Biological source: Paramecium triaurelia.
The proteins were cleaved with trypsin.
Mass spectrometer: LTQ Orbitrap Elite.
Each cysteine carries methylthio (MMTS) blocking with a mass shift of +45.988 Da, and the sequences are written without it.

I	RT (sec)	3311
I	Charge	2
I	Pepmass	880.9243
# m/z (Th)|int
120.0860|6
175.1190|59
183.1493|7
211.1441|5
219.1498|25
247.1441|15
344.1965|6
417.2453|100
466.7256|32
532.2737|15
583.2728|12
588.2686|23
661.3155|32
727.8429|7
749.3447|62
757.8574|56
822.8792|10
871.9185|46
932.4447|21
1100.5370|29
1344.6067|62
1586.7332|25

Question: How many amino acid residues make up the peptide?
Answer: It has 14 residues.

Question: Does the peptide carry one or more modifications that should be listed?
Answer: No reportable modification.

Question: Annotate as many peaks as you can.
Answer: {"y_1": 175.1190, "y_3": 417.2453, "y_4": 532.2737, "y_5": 661.3155, "y_7": 932.4447, "y_7^2": 466.7256, "y_9^2": 588.2686, "y_12^2": 757.8574, "b_2": 247.1441, "b_3": 344.1965, "b_9": 1100.5370, "b_11": 1344.6067, "b_13": 1586.7332, "y_12-NH3^2": 749.3447, "y_13-NH3^2": 822.8792, "a_2": 219.1498, "parent-H2O^2": 871.9185, "int PI-CO": 183.1493, "int PI": 211.1441, "int PIEQD": 583.2728}

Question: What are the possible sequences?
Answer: VFPIEQDRDEDLER
Reliability: high
Not ruled out: -

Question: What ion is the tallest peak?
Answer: Peak at m/z 417.2453, assigned y_3: the last 3 residues (LER), charge 1+.

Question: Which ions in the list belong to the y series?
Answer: y1, y3, y4, y5, y7, y9 and y12.

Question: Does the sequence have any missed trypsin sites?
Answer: After R8; 1 in total.